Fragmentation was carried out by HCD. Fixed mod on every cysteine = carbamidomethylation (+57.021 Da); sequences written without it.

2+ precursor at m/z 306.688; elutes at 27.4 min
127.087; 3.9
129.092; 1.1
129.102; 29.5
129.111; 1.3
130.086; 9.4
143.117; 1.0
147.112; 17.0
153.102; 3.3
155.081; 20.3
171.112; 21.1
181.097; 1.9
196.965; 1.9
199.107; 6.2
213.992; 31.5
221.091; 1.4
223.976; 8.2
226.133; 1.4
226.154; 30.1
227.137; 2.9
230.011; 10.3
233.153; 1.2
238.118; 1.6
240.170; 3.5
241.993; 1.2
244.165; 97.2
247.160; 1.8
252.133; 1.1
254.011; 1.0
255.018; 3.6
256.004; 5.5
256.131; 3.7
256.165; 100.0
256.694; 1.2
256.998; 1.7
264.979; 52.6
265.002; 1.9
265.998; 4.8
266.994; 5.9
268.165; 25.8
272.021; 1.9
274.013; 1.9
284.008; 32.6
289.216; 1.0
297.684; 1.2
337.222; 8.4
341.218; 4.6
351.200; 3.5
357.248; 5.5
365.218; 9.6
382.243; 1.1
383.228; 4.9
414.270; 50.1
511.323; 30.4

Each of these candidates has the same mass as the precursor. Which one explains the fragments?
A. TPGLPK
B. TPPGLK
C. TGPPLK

Result: A, TPGLPK. b and y ions matched to peaks: 8 for A, 5 for B and 5 for C.

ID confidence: confident
Peaks accounted for:
147.112	y1
244.165	y2
357.248	y3
414.270	y4
511.323	y5
256.165	y5 2+
199.107	b2
256.131	b3
129.102	y1-H2O
130.086	y1-NH3
226.154	y2-H2O
227.137	y2-NH3
181.097	b2-H2O
238.118	b3-H2O
351.200	b4-H2O
171.112	a2
297.684	precursor-H2O 2+
127.087	int(PG-CO)
155.081	int(PG)
268.165	int(PGL)
365.218	int(PGLP)